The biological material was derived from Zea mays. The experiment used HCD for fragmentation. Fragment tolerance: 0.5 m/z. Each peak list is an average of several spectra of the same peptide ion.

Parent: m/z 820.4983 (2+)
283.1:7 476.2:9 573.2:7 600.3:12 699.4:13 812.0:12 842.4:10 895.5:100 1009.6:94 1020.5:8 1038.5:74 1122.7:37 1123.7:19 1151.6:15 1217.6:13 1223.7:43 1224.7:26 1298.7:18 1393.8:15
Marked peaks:
- y5, 600.3
- y6, 699.4
- b8, 842.4
- y8, 895.5
- y9, 1009.6
- y10, 1122.7
- y10 isotope, 1123.7
- y11, 1223.7
- y11 isotope, 1224.7
- y13, 1393.8
Peptide: VFGLTINPVVLQAIR (prob. 99%)
Molecular formula: C77H130N20O19
Matched intensity: 69%
Bond coverage: 8 of 14
Residues whose order the peaks leave open: V1-F2, G3-L4, L11-R15